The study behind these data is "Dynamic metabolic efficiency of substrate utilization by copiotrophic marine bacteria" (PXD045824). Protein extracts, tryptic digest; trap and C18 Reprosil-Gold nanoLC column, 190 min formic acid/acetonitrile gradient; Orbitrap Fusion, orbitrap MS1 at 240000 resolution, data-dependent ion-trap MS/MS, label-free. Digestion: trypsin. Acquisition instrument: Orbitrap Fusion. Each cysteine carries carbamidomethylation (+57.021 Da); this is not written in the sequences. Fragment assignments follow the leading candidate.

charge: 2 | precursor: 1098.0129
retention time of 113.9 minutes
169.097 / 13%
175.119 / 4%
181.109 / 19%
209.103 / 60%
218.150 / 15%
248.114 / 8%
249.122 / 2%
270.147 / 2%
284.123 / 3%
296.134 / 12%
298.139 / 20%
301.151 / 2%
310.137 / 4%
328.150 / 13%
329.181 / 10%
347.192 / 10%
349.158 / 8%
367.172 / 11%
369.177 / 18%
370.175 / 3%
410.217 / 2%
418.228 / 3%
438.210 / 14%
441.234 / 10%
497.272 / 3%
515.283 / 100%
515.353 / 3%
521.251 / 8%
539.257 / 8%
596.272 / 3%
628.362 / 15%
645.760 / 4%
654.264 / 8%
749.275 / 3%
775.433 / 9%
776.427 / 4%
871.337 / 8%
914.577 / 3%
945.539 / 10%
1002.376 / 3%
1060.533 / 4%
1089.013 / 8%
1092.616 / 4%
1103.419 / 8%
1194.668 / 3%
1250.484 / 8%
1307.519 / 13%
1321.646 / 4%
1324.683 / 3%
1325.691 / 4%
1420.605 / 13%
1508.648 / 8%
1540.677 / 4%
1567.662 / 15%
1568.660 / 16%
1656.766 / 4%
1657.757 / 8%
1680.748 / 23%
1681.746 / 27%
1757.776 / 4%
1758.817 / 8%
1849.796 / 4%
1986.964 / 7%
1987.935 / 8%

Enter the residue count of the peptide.
21 residues.

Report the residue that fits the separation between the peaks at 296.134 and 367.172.
The gap is 71.038, which matches alanine (A), residue mass 71.037.

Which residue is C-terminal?
Lysine, i.e. K.

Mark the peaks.
218.150 (y2) | 347.192 (y3) | 418.228 (y4) | 515.283 (y5) | 628.362 (y6) | 775.433 (y7) | 945.539 (y9) | 1092.616 (y10) | 1324.683 (y12) | 1656.766 (y15) | 209.103 (b2) | 296.134 (b3) | 367.172 (b4) | 438.210 (b5) | 539.257 (b6) | 596.272 (b7) | 871.337 (b9) | 1002.376 (b10) | 1103.419 (b11) | 1250.484 (b12) | 1307.519 (b13) | 654.264 (b13 2+) | 1420.605 (b14) | 1567.662 (b15) | 1680.748 (b16) | 329.181 (y3-H2O) | 497.272 (y5-H2O) | 349.158 (b4-H2O) | 521.251 (b6-H2O) | 181.109 (a2) | 410.217 (a5) | 1089.013 (p-H2O 2+) | 169.097 (internal PA) | 249.122 (internal TF) | 298.139 (internal PAE) | 301.151 (internal ASAA) | 369.177 (internal PAEA) | 1325.691 (y12 isotope) | 1568.660 (b15 isotope) | 1681.746 (b16 isotope)

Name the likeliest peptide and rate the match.
HASAATGCDMTFGLFLPAEAK, probability 0.99